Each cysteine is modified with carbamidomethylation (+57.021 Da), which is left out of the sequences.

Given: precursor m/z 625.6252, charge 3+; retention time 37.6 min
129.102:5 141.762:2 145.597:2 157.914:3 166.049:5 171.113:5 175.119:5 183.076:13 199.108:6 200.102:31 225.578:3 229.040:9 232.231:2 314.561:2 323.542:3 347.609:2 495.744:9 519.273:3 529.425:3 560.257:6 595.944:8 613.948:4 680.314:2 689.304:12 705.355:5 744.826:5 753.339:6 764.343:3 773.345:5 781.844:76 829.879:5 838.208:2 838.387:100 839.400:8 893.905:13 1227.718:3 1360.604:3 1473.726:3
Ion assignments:
175.119 → y1 +R
519.273 → y4 +CLA
495.744 → y8(2+)
560.257 → y9(2+) +E
689.304 → y11(2+) +EE
753.339 → y12(2+) +Q
781.844 → y13(2+) +G
838.387 → y14(2+) +L
200.102 → b2 +AQ
744.826 → y12-NH3(2+)
829.879 → y14-NH3(2+)
893.905 → y15-NH3(2+)
183.076 → b2-NH3
171.113 → internal-LG
Peptide matches:
- AQLGQEEEERGECLAR | 99%
Formula: C74H123N25O30S; Theoretical neutral mass: 1873.8588 Da; Share of listed intensity explained: 75%; Bonds covered: 8 of 15; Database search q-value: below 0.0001; Protein match: Amyloid-beta A4 precursor protein-binding family A member 1 (APBA1, Q02410); Species: Homo sapiens

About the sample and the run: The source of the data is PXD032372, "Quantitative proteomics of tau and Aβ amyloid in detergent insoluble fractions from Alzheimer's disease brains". Sample species: Homo sapiens. The sample: material: frontal cortex; clinical group: Alzheimer's disease. Digestion enzyme: trypsin. Spectra were recorded on Orbitrap Eclipse using HCD fragmentation.